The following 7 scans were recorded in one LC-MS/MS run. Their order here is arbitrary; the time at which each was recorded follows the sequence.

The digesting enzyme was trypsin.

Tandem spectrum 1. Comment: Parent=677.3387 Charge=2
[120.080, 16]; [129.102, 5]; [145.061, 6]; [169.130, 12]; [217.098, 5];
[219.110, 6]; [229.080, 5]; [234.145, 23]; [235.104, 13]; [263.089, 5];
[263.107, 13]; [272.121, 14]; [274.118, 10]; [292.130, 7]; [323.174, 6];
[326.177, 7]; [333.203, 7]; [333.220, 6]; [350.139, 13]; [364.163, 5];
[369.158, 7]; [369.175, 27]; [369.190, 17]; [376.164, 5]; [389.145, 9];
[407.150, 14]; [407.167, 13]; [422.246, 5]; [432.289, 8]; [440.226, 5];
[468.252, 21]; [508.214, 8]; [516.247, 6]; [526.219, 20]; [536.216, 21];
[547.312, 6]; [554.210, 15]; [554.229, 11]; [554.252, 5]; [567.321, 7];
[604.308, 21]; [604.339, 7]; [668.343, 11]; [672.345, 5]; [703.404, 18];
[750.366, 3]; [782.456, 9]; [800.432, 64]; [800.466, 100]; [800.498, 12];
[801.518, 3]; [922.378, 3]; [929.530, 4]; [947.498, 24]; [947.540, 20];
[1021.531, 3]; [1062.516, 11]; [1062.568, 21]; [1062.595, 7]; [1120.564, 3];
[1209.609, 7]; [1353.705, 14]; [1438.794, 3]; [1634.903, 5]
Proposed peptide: GSFDFPVGDVVSK
Est. probability: 99%
Not ruled out: none close
Identified fragments:
[120.080, 16] [F immonium]; [129.102, 5] [y1-H2O]; [145.061, 6] [b2]; [169.130, 12] [none]; [217.098, 5] [none];
[219.110, 6] [none]; [229.080, 5] [none]; [234.145, 23] [y2]; [235.104, 13] [none]; [263.089, 5] [none];
[263.107, 13] [none]; [272.121, 14] [none]; [274.118, 10] [b3-H2O]; [292.130, 7] [b3]; [323.174, 6] [none];
[326.177, 7] [none]; [333.203, 7] [none]; [333.220, 6] [y3]; [350.139, 13] [int SFD]; [364.163, 5] [none];
[369.158, 7] [none]; [369.175, 27] [none]; [369.190, 17] [none]; [376.164, 5] [none]; [389.145, 9] [b4-H2O];
[407.150, 14] [b4]; [407.167, 13] [none]; [422.246, 5] [none]; [432.289, 8] [y4]; [440.226, 5] [none];
[468.252, 21] [int PVGDV]; [508.214, 8] [none]; [516.247, 6] [none]; [526.219, 20] [none]; [536.216, 21] [b5-H2O];
[547.312, 6] [y5]; [554.210, 15] [none]; [554.229, 11] [b5]; [554.252, 5] [none]; [567.321, 7] [int PVGDVV];
[604.308, 21] [none]; [604.339, 7] [y6]; [668.343, 11] [prec-H2O++]; [672.345, 5] [none]; [703.404, 18] [y7];
[750.366, 3] [none]; [782.456, 9] [y8-H2O]; [800.432, 64] [none]; [800.466, 100] [y8]; [800.498, 12] [none];
[801.518, 3] [none]; [922.378, 3] [b9]; [929.530, 4] [y9-H2O]; [947.498, 24] [none]; [947.540, 20] [y9];
[1021.531, 3] [none]; [1062.516, 11] [none]; [1062.568, 21] [y10]; [1062.595, 7] [none]; [1120.564, 3] [none];
[1209.609, 7] [y11]; [1353.705, 14] [none]; [1438.794, 3] [none]; [1634.903, 5] [none]
Elution time: 53.3 minutes

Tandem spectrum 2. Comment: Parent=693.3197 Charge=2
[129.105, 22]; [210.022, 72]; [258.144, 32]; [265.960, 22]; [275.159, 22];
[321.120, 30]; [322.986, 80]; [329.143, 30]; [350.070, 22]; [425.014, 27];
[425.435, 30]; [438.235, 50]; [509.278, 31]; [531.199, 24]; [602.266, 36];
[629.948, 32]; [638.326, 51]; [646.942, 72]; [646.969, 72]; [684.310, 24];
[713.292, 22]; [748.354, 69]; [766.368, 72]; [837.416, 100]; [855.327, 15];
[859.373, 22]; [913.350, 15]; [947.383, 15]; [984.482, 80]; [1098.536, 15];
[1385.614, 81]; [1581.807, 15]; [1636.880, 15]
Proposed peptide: EASNFAQEAYQK
Est. probability: 99%
Not ruled out: none close
Identified fragments:
[129.105, 22] [none]; [210.022, 72] [none]; [258.144, 32] [y2-NH3]; [265.960, 22] [none]; [275.159, 22] [none];
[321.120, 30] [none]; [322.986, 80] [none]; [329.143, 30] [none]; [350.070, 22] [none]; [425.014, 27] [none];
[425.435, 30] [none]; [438.235, 50] [y3]; [509.278, 31] [y4]; [531.199, 24] [none]; [602.266, 36] [b6-H2O];
[629.948, 32] [none]; [638.326, 51] [y5]; [646.942, 72] [none]; [646.969, 72] [none]; [684.310, 24] [prec-H2O++];
[713.292, 22] [none]; [748.354, 69] [y6-H2O]; [766.368, 72] [y6]; [837.416, 100] [y7]; [855.327, 15] [none];
[859.373, 22] [b8-H2O]; [913.350, 15] [none]; [947.383, 15] [none]; [984.482, 80] [y8]; [1098.536, 15] [y9];
[1385.614, 81] [none]; [1581.807, 15] [none]; [1636.880, 15] [none]
Elution time: 26.3 minutes

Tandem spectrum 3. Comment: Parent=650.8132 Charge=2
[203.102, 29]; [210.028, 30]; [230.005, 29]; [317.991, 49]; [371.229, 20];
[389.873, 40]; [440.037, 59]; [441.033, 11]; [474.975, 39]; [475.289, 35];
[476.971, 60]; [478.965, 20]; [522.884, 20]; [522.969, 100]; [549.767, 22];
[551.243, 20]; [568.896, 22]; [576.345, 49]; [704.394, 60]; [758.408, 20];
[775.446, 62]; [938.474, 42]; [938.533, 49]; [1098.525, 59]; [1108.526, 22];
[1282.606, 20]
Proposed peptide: TTC(cam)YAQTSQIK
Est. probability: 99%
Not ruled out: none close
Identified fragments:
[203.102, 29] [b2]; [210.028, 30] [none]; [230.005, 29] [none]; [317.991, 49] [none]; [371.229, 20] [y3-NH3];
[389.873, 40] [none]; [440.037, 59] [none]; [441.033, 11] [none]; [474.975, 39] [none]; [475.289, 35] [y4];
[476.971, 60] [none]; [478.965, 20] [none]; [522.884, 20] [none]; [522.969, 100] [none]; [549.767, 22] [y9++];
[551.243, 20] [none]; [568.896, 22] [none]; [576.345, 49] [none]; [704.394, 60] [y6]; [758.408, 20] [y7-NH3];
[775.446, 62] [none]; [938.474, 42] [none]; [938.533, 49] [none]; [1098.525, 59] [y9]; [1108.526, 22] [none];
[1282.606, 20] [none]
Elution time: 20.3 minutes

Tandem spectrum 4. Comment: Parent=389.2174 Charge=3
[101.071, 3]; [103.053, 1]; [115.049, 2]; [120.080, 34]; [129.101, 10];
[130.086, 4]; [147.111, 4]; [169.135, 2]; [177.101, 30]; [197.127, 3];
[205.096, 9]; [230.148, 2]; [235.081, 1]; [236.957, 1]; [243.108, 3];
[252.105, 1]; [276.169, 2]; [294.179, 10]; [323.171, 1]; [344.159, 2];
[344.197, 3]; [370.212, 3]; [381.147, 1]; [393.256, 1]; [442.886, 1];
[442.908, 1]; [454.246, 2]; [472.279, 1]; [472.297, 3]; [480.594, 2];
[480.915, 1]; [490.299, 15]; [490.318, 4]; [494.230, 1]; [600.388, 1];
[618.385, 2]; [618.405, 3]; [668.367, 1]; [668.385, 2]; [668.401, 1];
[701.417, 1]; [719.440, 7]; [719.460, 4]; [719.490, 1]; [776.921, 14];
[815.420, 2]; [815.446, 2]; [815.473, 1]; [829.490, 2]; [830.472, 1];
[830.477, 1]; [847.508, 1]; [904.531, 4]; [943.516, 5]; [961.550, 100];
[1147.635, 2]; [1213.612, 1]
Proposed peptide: GFGGQTKPVFK
Est. probability: 99%
Not ruled out: none close
Identified fragments:
[101.071, 3] [Q immonium]; [103.053, 1] [none]; [115.049, 2] [int GG]; [120.080, 34] [F immonium]; [129.101, 10] [y1-H2O];
[130.086, 4] [y1-NH3]; [147.111, 4] [y1]; [169.135, 2] [none]; [177.101, 30] [a2]; [197.127, 3] [y3++];
[205.096, 9] [b2]; [230.148, 2] [int TK]; [235.081, 1] [none]; [236.957, 1] [none]; [243.108, 3] [int GGQ];
[252.105, 1] [none]; [276.169, 2] [y2-H2O]; [294.179, 10] [y2]; [323.171, 1] [none]; [344.159, 2] [none];
[344.197, 3] [int PVF]; [370.212, 3] [none]; [381.147, 1] [none]; [393.256, 1] [y3]; [442.886, 1] [none];
[442.908, 1] [none]; [454.246, 2] [none]; [472.279, 1] [y9-H2O++]; [472.297, 3] [none]; [480.594, 2] [none];
[480.915, 1] [none]; [490.299, 15] [y4]; [490.318, 4] [none]; [494.230, 1] [none]; [600.388, 1] [none];
[618.385, 2] [none]; [618.405, 3] [y5]; [668.367, 1] [none]; [668.385, 2] [none]; [668.401, 1] [none];
[701.417, 1] [none]; [719.440, 7] [y6]; [719.460, 4] [none]; [719.490, 1] [none]; [776.921, 14] [none];
[815.420, 2] [none]; [815.446, 2] [none]; [815.473, 1] [none]; [829.490, 2] [y7-H2O]; [830.472, 1] [none];
[830.477, 1] [y7-NH3]; [847.508, 1] [y7]; [904.531, 4] [y8]; [943.516, 5] [none]; [961.550, 100] [y9];
[1147.635, 2] [none]; [1213.612, 1] [none]
Elution time: 27.7 minutes

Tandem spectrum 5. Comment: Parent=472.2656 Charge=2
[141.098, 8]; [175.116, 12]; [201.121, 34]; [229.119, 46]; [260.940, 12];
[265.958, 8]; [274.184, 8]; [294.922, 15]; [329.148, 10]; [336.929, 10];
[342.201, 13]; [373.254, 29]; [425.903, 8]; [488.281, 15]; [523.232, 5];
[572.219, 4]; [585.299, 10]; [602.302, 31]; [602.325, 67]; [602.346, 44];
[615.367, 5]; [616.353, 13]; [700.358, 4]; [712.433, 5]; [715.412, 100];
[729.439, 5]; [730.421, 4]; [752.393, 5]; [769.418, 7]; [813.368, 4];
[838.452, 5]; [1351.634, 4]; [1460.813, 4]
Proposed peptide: DLINDVVR
Est. probability: 99%
Not ruled out: none close
Identified fragments:
[141.098, 8] [none]; [175.116, 12] [y1]; [201.121, 34] [a2]; [229.119, 46] [b2]; [260.940, 12] [none];
[265.958, 8] [none]; [274.184, 8] [y2]; [294.922, 15] [none]; [329.148, 10] [none]; [336.929, 10] [none];
[342.201, 13] [b3]; [373.254, 29] [y3]; [425.903, 8] [none]; [488.281, 15] [y4]; [523.232, 5] [none];
[572.219, 4] [none]; [585.299, 10] [y5-NH3]; [602.302, 31] [none]; [602.325, 67] [y5]; [602.346, 44] [none];
[615.367, 5] [none]; [616.353, 13] [none]; [700.358, 4] [none]; [712.433, 5] [none]; [715.412, 100] [y6];
[729.439, 5] [none]; [730.421, 4] [none]; [752.393, 5] [b7-NH3]; [769.418, 7] [b7]; [813.368, 4] [none];
[838.452, 5] [none]; [1351.634, 4] [none]; [1460.813, 4] [none]
Elution time: 44.5 minutes

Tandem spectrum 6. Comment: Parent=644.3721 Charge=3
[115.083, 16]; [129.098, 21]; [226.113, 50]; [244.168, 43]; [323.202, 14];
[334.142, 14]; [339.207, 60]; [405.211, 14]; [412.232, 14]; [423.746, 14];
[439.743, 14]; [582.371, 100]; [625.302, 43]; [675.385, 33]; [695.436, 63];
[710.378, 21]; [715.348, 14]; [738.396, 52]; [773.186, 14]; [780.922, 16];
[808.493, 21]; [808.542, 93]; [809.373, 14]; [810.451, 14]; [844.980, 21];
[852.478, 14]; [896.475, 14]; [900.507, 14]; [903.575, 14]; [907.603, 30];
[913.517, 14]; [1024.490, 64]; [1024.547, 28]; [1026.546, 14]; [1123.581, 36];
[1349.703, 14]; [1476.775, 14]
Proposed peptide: KYDAFLASQVILPQIPK
Est. probability: 99%
Not ruled out: none close
Identified fragments:
[115.083, 16] [none]; [129.098, 21] [none]; [226.113, 50] [none]; [244.168, 43] [y2]; [323.202, 14] [none];
[334.142, 14] [int DAF]; [339.207, 60] [int LPQ]; [405.211, 14] [b7++]; [412.232, 14] [none]; [423.746, 14] [none];
[439.743, 14] [none]; [582.371, 100] [y5]; [625.302, 43] [b5]; [675.385, 33] [b12++]; [695.436, 63] [y6];
[710.378, 21] [none]; [715.348, 14] [none]; [738.396, 52] [b6]; [773.186, 14] [none]; [780.922, 16] [none];
[808.493, 21] [none]; [808.542, 93] [y7]; [809.373, 14] [none]; [810.451, 14] [none]; [844.980, 21] [none];
[852.478, 14] [none]; [896.475, 14] [none]; [900.507, 14] [none]; [903.575, 14] [none]; [907.603, 30] [y8];
[913.517, 14] [none]; [1024.490, 64] [b9]; [1024.547, 28] [none]; [1026.546, 14] [none]; [1123.581, 36] [b10];
[1349.703, 14] [none]; [1476.775, 14] [none]
Elution time: 65.0 minutes

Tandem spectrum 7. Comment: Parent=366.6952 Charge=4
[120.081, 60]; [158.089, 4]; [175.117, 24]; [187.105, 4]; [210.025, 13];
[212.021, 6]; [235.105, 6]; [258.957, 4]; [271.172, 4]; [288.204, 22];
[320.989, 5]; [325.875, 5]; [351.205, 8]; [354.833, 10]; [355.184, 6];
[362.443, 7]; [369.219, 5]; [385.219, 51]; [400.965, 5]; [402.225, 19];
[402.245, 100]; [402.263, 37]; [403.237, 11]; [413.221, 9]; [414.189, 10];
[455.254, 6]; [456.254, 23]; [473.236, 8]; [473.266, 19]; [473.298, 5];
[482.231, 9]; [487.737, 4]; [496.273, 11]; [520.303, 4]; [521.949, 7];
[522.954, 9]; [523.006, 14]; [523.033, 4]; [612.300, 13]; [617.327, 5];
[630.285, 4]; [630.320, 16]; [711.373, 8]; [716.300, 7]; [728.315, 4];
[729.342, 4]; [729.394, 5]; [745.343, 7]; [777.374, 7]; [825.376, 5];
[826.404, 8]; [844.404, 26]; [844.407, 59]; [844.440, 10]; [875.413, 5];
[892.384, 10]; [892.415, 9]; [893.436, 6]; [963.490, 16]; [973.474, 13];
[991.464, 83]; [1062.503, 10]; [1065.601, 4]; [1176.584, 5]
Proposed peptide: KKEEDVDFANLR
Est. probability: 90%
Not ruled out: none close
Identified fragments:
[120.081, 60] [F immonium]; [158.089, 4] [none]; [175.117, 24] [y1]; [187.105, 4] [none]; [210.025, 13] [none];
[212.021, 6] [none]; [235.105, 6] [none]; [258.957, 4] [none]; [271.172, 4] [y2-NH3]; [288.204, 22] [y2];
[320.989, 5] [none]; [325.875, 5] [none]; [351.205, 8] [none]; [354.833, 10] [none]; [355.184, 6] [none];
[362.443, 7] [prec-NH3++++]; [369.219, 5] [b3-NH3]; [385.219, 51] [y3-NH3]; [400.965, 5] [none]; [402.225, 19] [none];
[402.245, 100] [y3]; [402.263, 37] [none]; [403.237, 11] [none]; [413.221, 9] [none]; [414.189, 10] [b7-NH3++];
[455.254, 6] [none]; [456.254, 23] [y4-NH3]; [473.236, 8] [none]; [473.266, 19] [none]; [473.298, 5] [none];
[482.231, 9] [none]; [487.737, 4] [none]; [496.273, 11] [none]; [520.303, 4] [none]; [521.949, 7] [none];
[522.954, 9] [none]; [523.006, 14] [none]; [523.033, 4] [none]; [612.300, 13] [b5-H2O]; [617.327, 5] [none];
[630.285, 4] [none]; [630.320, 16] [b5]; [711.373, 8] [b6-H2O]; [716.300, 7] [none]; [728.315, 4] [none];
[729.342, 4] [none]; [729.394, 5] [none]; [745.343, 7] [none]; [777.374, 7] [none]; [825.376, 5] [none];
[826.404, 8] [b7-H2O]; [844.404, 26] [b7]; [844.407, 59] [none]; [844.440, 10] [none]; [875.413, 5] [none];
[892.384, 10] [none]; [892.415, 9] [none]; [893.436, 6] [none]; [963.490, 16] [none]; [973.474, 13] [b8-H2O];
[991.464, 83] [b8]; [1062.503, 10] [b9]; [1065.601, 4] [none]; [1176.584, 5] [none]
Elution time: 31.9 minutes